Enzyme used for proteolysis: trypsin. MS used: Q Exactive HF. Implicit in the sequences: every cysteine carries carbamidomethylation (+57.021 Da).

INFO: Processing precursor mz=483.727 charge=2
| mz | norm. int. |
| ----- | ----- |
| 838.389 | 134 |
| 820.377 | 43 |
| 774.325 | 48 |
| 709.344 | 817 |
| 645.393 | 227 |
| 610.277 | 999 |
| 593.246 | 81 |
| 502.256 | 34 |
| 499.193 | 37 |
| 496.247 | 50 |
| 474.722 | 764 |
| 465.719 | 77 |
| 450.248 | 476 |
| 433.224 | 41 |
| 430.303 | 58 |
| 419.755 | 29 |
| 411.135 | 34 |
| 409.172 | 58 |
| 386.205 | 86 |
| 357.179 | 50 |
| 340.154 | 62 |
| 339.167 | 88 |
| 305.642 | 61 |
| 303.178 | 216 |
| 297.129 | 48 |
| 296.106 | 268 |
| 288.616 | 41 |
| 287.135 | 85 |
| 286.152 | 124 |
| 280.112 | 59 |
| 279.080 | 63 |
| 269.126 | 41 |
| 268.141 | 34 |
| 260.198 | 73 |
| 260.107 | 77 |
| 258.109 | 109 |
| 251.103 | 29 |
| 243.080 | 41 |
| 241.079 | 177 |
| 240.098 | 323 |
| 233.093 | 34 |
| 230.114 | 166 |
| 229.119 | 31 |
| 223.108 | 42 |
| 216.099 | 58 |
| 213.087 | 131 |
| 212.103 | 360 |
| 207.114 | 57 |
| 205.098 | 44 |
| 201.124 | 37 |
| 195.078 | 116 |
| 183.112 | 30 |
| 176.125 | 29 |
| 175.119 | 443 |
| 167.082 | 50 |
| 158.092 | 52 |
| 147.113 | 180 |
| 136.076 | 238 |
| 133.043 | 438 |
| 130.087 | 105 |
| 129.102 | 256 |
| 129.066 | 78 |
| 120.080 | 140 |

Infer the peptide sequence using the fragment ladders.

For precursor m/z 483.727 and charge 2+: neutral mass 965.439 Da.

y ladder from the C-terminus, baseline water + proton = 19.018:
y1 175.119: +156.101 = R
y2 303.178: +128.059 = Q
y3 450.248: +147.070 = F
y4 610.277: +160.029 = C(+57.02)
y5 709.344: +99.067 = V
y6 838.389: +129.045 = E
Difference between MH+ and the last y ion: 128.06 = Q

b ions: N-terminus first, starting mass one proton (1.007):
b2 258.109: +257.102 = possibly A + W, or C(+57.02) + P, or E + Q (order not shown)
b3 357.179: +99.070 = V

Spectrum assigned to QEVCFQR (calc. 965.439 Da).

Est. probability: 99%
Annotation:
ion	m/z
y4	610.28
y5	709.34
precursor-H2O++	474.72
y3	450.25
y1	175.12
imm C(cam)	133.04
b2-H2O	240.10
y2	303.18
b2-NH3	241.08
a2	230.11
imm F	120.08
y6	838.39
y2-NH3	286.15
b2	258.11
b3-H2O	339.17
y4-NH3	593.25
internal-VC	260.11
b3-NH3	340.15
y4++	305.64
y1-NH3	158.09
b3	357.18
b6-H2O	774.33
y4-NH3++	297.13
y6-H2O	820.38
y3-NH3	433.22
b4-H2O	499.19
internal-EV-CO	201.12
internal-EV	229.12